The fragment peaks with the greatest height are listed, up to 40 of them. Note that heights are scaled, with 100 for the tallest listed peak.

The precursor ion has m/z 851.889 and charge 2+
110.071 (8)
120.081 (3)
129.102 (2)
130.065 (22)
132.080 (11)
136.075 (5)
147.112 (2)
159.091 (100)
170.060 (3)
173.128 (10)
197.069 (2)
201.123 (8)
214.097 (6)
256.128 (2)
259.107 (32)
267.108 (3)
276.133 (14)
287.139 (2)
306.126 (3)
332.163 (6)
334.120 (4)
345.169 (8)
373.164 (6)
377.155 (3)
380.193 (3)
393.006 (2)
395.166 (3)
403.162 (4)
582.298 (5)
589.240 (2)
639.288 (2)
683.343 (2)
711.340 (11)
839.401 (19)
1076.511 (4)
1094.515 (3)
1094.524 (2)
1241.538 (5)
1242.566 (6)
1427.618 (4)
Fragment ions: 276.133 is y(2) +WA, 201.123 is b(2) +SI, 332.163 is b(3) +M, 582.298 is b(5) +IH, 711.340 is b(6) +E, 839.401 is b(7) +Q, 1094.524 is b(10) +PSA, 1241.538 is b(11) +M(+15.99), 1427.618 is b(12) +W, 1076.511 is b(10)-H2O, 173.128 is a(2), 256.128 is internal-PSA, 267.108 is internal-HE, 306.126 is internal-M(+15.99)W-CO, 334.120 is internal-M(+15.99)W, 345.169 is internal-WW-CO, 373.164 is internal-WW, 377.155 is internal-HEQ-H2O, 380.193 is internal-IHE, 395.166 is internal-HEQ, 403.162 is internal-PSAM(+15.99), 589.240 is internal-PSAM(+15.99)W, 110.071 is imm. H, 159.091 is imm. W
Match: SIMIHEQPSAM(+15.99)WWA
Conf.: very strong
Other possibilities: nothing close
PTMs: oxidation on M11
Calculated mass: 1701.7643 Da
Share of listed intensity explained: 69%
Backbone bonds with an ion: 8 of 13
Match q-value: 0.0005
Measured neutral mass: 1701.763 Da
Order not fixed by the main ion series: S1-I2, I4-H5, P8-A10, W13-A14

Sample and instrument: Peptides were produced with trypsin as the protease. Note that the instrument was Q Exactive. Fragment m/z values are singly charged equivalents where a charge could be assigned, and as recorded otherwise.